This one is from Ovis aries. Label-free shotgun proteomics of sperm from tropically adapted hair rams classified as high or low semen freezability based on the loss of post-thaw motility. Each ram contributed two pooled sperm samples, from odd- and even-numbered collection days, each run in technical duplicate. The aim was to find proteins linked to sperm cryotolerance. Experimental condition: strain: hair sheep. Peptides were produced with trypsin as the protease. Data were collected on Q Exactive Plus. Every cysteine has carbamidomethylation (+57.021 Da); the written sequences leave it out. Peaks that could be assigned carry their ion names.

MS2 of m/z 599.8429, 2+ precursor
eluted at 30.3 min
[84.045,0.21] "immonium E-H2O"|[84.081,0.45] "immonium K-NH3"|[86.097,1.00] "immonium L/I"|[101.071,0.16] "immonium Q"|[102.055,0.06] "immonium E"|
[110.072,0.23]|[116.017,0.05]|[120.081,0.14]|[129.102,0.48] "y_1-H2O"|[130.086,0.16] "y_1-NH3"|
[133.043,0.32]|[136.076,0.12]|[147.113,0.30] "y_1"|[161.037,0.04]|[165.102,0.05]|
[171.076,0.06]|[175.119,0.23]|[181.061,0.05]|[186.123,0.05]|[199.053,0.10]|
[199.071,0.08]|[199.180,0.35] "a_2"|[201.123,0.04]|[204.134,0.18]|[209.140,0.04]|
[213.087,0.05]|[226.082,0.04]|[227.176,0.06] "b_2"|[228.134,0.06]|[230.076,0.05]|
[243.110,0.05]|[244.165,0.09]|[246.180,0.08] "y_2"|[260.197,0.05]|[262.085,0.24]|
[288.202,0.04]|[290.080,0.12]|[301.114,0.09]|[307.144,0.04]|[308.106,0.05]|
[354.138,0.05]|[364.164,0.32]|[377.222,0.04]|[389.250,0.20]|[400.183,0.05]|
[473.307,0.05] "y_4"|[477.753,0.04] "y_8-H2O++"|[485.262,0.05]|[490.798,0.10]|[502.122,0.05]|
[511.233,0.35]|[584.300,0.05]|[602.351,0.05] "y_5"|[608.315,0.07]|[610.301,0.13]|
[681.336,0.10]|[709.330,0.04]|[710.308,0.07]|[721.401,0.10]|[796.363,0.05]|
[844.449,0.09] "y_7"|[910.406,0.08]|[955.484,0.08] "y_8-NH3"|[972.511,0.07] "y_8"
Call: LIQNQENIVK
Reliability: 0.99
Alternative assignments: -
Mods: none; Formula: C52H91N15O17; Intensity explained: 44%; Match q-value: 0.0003; Protein: Coiled-coil domain containing 136 (CCDC136, A0AC11DPZ9); Species: Ovis aries; Neutral mass: 1197.671 Da